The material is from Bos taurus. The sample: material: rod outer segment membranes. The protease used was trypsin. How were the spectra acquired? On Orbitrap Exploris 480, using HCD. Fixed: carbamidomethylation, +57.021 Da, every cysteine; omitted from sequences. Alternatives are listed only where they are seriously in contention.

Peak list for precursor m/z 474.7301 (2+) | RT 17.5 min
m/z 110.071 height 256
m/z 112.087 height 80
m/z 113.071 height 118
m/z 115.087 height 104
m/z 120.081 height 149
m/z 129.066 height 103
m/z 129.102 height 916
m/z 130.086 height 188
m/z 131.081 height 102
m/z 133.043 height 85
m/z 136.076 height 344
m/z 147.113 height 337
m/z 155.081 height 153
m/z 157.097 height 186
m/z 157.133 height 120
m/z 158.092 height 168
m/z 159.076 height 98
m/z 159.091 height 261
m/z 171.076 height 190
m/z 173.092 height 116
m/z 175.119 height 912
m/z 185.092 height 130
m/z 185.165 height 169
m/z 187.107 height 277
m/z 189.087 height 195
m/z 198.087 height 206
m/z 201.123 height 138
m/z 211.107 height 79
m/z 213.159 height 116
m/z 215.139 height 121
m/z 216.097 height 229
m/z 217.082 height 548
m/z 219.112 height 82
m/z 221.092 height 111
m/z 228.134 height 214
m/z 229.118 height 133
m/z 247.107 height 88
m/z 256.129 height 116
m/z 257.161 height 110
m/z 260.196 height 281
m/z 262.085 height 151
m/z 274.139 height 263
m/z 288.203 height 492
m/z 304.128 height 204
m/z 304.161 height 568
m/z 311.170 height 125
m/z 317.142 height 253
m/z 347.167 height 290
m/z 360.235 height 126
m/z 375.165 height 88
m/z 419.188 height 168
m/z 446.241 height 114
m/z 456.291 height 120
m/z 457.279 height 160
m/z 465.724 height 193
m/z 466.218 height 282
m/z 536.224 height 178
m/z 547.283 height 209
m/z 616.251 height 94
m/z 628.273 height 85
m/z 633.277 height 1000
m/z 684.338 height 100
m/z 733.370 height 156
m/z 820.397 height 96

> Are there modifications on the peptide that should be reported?
Nope.

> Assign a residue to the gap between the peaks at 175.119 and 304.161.
The residue matching the gap of 129.042 is glutamate (E), residue mass 129.043.

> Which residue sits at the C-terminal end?
It is arginine (R).

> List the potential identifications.
QSWKDER
Match probability: 99%

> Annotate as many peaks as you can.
{"immonium R-NH3": 112.087, "y1-NH3": 158.092, "immonium W": 159.091, "y1": 175.119, "b2-H2O": 198.087, "b2": 216.097, "y2": 304.161, "y3": 419.188, "precursor-H2O²⁺": 465.724, "precursor-NH3²⁺": 466.218, "y4": 547.283, "b5-NH3": 628.273, "y6": 820.397}